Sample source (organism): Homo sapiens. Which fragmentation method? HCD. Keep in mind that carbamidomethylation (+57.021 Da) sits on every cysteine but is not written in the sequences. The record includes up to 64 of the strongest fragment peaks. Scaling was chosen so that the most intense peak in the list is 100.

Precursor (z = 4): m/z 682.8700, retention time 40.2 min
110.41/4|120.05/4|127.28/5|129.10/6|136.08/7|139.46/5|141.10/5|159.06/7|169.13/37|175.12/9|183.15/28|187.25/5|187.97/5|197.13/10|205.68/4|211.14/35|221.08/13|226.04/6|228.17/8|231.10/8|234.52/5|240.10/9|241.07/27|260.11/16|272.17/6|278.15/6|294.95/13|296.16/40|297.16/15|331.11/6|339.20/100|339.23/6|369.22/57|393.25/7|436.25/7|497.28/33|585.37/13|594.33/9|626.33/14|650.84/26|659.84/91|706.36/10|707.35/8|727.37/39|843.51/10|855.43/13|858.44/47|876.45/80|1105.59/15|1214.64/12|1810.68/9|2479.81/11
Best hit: LGPPAGTGGPAPLQPVPPTPAQTEQPPR, 0.90
Modifications: none
Calculated mass: 2727.4344 Da
Explained intensity: 73%
Species: Homo sapiens
Neutral mass: 2727.451 Da
Residues whose order the peaks leave open: L1-A5, G6-T7, G8-A11, P12-Q14, P15-V16, P17-A21
Fragment ions: PV-CO internal = 169.13 | y1 = 175.12 | PL-CO internal = 183.15 | PV internal = 197.13 | PL internal = 211.14 | TE internal = 231.10 | y2 = 272.17 | PPT-H2O internal = 278.15 | PPT internal = 296.16 | PLQ internal = 339.20 | y3 = 369.22 | b5 = 436.25 | y4 = 497.28 | b7 = 594.33 | y5 = 626.33 | y12-H2O(2+) = 650.84 | y12(2+) = 659.84 | y6 = 727.37 | y7 = 855.43 | b11-H2O = 858.44 | b11 = 876.45 | b14 = 1214.64